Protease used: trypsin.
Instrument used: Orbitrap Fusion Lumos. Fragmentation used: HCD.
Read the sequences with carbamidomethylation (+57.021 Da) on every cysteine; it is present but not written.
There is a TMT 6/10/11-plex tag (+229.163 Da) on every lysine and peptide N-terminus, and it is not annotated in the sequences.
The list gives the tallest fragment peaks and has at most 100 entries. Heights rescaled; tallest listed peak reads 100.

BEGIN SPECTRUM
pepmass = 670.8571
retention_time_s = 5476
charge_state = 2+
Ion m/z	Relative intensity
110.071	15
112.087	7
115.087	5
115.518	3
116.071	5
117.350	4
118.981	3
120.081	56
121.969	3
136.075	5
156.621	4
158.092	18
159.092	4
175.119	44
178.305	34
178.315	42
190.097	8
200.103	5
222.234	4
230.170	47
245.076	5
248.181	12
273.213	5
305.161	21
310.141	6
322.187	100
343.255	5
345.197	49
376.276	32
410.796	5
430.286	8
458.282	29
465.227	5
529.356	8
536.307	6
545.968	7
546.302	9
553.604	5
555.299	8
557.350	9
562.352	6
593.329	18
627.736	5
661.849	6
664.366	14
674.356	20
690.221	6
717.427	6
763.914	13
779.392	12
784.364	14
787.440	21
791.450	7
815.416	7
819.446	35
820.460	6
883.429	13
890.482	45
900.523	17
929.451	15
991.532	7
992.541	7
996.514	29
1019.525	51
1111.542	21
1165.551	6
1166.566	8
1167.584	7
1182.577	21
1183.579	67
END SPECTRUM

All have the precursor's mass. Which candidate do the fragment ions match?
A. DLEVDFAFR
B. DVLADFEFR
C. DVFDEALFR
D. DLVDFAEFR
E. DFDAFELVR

D fits best.

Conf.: confident, 99%
What each peak is: {"y1": 175.119, "y2": 322.187, "y6": 784.364, "y7": 883.429, "y8": 996.514, "b1": 345.197, "b2": 458.282, "b3": 557.350, "b5": 819.446, "b6": 890.482, "b7": 1019.525, "y1-NH3": 158.092, "y2-NH3": 305.161, "a2": 430.286, "a3": 529.356, "a5": 791.450, "a7": 991.532, "parent-H2O(2+)": 661.849, "imm R-NH3": 112.087, "imm F": 120.081, "whole tag": 230.170, "a7 iso1": 992.541}